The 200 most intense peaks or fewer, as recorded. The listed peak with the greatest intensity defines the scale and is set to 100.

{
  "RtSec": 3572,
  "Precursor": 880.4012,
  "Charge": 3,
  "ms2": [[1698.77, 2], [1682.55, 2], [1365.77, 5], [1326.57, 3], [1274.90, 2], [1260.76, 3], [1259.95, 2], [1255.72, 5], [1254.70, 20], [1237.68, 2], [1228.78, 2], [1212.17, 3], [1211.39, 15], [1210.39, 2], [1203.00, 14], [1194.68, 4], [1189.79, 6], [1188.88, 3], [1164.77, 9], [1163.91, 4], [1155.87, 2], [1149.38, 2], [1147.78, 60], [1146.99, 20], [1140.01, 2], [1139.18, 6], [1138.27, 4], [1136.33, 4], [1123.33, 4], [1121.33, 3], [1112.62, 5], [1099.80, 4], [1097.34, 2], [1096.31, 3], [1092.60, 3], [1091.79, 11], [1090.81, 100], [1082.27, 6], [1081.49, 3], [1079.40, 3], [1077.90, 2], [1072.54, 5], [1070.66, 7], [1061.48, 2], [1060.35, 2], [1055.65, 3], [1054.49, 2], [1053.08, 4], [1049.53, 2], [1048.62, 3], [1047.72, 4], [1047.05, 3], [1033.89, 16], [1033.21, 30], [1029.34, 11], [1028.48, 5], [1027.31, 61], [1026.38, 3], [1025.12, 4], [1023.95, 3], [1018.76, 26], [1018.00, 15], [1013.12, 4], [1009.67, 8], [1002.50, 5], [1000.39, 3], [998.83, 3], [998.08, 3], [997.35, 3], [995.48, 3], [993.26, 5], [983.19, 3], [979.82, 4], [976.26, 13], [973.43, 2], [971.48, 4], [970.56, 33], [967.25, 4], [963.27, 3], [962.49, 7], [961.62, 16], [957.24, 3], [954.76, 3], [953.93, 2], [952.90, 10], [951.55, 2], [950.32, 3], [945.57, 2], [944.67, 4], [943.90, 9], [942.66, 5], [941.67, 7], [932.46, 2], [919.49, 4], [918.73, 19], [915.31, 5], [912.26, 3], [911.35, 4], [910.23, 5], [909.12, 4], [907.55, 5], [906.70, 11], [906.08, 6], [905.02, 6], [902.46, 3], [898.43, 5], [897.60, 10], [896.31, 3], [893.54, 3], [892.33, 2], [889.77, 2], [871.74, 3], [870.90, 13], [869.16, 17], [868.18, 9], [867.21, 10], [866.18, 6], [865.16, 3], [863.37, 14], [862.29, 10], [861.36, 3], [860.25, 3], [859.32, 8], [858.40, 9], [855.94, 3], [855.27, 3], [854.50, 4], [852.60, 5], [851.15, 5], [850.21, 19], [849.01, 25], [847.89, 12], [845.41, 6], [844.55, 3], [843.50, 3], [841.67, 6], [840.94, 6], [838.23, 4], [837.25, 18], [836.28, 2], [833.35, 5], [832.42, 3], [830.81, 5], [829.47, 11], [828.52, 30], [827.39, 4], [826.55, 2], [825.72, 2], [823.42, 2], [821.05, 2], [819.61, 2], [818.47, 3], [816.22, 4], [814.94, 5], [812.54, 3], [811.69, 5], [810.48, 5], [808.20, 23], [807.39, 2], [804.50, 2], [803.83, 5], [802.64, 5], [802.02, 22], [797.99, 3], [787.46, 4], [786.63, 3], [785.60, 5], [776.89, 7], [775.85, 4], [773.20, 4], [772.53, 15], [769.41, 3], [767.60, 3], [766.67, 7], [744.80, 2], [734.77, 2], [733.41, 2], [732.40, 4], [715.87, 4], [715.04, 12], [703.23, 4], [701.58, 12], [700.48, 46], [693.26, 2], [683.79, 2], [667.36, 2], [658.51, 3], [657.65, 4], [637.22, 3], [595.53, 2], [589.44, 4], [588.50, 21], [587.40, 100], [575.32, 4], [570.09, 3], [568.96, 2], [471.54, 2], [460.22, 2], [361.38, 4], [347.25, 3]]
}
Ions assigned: 587.40 -> y5; 700.48 -> y6; 828.52 -> y7; 941.67 -> y8; 1070.66 -> y9; 715.04 -> y12++; 772.53 -> y13++; 837.25 -> y14++; 918.73 -> y15++; 976.26 -> y16++; 1033.21 -> y17++; 1090.81 -> y18++; 1146.99 -> y19++; 1254.70 -> y21++; 347.25 -> b3; 460.22 -> b4; 575.32 -> b5; 1326.57 -> b11; 1698.77 -> b14; 906.70 -> b15++; 970.56 -> b16++; 1027.31 -> b17++; 897.60 -> b15-H2O++; 961.62 -> b16-H2O++; 1018.00 -> b17-H2O++; 1211.39 -> y20++ or b10; 588.50 -> y5 13C; 701.58 -> y6 13C; 829.47 -> y7 13C
Matches:
#1 MSQLDNDYEDDKDELQLPEVSR: almost certain, 99%
PTMs: none; Monoisotopic mass: 2638.1705 Da; Precursor mass error: +4.3 ppm; Explained intensity: 43%; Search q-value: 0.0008; Organism: Magallana gigas; Neutral mass: 2638.182 Da; Residues the ladder does not order: S2-Q3, K12-D13, P18-R22

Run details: Sample origin: Magallana gigas. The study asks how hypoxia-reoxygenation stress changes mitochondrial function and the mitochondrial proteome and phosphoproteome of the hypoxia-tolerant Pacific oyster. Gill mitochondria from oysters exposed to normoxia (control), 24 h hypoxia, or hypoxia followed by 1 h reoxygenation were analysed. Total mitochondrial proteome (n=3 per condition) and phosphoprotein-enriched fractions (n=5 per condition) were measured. Experimental condition: material: gill mitochondria. Peptides were generated by digestion with trypsin. Fragmentation: CID. MS2 resolution: low (0.5 m/z tolerance).